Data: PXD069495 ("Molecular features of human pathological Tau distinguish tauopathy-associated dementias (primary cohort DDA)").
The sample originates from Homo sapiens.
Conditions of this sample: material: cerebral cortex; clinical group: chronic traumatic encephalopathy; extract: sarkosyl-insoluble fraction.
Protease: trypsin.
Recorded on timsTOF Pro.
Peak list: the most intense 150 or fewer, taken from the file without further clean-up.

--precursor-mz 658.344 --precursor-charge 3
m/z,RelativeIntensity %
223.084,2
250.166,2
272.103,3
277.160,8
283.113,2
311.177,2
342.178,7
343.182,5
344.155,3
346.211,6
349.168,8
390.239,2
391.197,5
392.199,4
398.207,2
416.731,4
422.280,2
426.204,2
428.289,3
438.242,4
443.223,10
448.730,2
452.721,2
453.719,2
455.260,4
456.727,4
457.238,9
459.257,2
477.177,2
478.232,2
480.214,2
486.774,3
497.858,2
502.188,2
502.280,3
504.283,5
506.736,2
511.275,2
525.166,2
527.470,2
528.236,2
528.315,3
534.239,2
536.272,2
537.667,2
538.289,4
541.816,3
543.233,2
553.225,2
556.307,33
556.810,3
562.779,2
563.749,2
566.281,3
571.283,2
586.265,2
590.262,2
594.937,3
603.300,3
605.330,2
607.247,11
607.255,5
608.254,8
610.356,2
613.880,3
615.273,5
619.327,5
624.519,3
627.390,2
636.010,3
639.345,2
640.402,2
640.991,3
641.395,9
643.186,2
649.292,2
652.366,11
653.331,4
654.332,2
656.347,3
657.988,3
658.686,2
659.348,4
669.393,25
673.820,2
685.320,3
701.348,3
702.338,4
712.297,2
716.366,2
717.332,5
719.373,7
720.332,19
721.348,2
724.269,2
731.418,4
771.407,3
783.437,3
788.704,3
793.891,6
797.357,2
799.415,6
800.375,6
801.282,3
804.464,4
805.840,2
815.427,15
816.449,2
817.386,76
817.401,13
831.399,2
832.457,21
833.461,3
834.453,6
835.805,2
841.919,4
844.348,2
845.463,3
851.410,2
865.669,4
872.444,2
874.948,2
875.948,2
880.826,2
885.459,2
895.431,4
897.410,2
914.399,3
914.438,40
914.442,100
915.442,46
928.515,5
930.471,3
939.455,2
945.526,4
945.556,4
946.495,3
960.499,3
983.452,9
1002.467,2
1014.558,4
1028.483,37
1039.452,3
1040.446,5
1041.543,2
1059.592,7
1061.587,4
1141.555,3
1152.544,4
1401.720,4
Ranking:
- ITNQVIYLNPPIEEC(pam)R (99%)
Modified residues: propionamide on C15 | Chemical formula: C87H141N23O27S | Cleavages seen: 11 of 15 | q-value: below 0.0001 | Source protein: Cytoplasmic dynein 1 heavy chain 1 (DYNC1H1, Q14204) | Position in protein: 964-979
Ion assignments:
b3-H2O 311.177
internal-NQV 342.178
internal-TNQ 344.155
y2 349.168
internal-IYL 390.239
internal-YLN 391.197
internal-TNQV 443.223
internal-NQVI 455.260
b4 457.238
internal-QVIY 504.283
a5 528.315
b5-H2O 538.289
b5 556.307
y9-NH3^2 562.779
internal-PPIEE 566.281
y9^2 571.283
y4 607.247
y4 isotope 608.254
a6 641.395
b6-NH3 652.366
b6 669.393
y5 720.332
y6-NH3 800.375
a7 804.464
b7-NH3 815.427
y6 817.386
b7 832.457
b7 isotope 833.461
y7-NH3 897.410
y7 914.442
y7 isotope 915.442
b8-NH3 928.515
y15^2 930.471
b8 945.526
y8 1028.483
b9 1059.592
y9 1141.555